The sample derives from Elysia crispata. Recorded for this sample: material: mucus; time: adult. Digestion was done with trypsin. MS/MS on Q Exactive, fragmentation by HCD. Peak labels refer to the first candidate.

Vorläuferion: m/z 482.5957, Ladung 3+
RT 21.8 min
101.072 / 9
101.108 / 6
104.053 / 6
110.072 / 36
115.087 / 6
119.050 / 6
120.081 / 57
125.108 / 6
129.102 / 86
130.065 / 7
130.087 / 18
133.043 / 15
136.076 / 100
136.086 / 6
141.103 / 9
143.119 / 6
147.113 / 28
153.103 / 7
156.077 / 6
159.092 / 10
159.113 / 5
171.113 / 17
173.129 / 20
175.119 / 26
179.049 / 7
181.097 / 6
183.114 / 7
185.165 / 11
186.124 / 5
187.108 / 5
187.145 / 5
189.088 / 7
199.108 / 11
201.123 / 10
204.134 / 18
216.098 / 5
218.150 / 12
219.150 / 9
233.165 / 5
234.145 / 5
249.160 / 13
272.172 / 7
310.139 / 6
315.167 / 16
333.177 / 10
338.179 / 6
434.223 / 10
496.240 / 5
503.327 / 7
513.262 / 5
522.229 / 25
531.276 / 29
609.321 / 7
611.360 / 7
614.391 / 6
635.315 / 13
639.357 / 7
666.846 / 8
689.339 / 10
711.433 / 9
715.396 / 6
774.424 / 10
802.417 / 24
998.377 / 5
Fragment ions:
136.08  Imm-Y
129.10  y1-18
531.28  y5
147.11  y1
802.42  b7
173.13  a2
204.13  y2
130.09  y1-17
315.17  b3
774.42  a7
333.18  y3
434.22  y4
201.12  b2
666.85  y12^2
639.36  b6
183.11  b2-18
611.36  a6
101.11  Imm-K
513.26  y5-18
187.11  y2-17
186.12  y2-18
ID: LSNRPAYLPTEGK, probability 99%
PTMs: none
Elemental formula: C64H104N18O20
Theoretical neutral mass: 1444.7674 Da
Mass error: -1.5 ppm
Share of listed intensity explained: 49%
Source protein: F-actin cross-linking protein (RRG08_054360, A0AAE1B499)
Observed mass: 1444.765 Da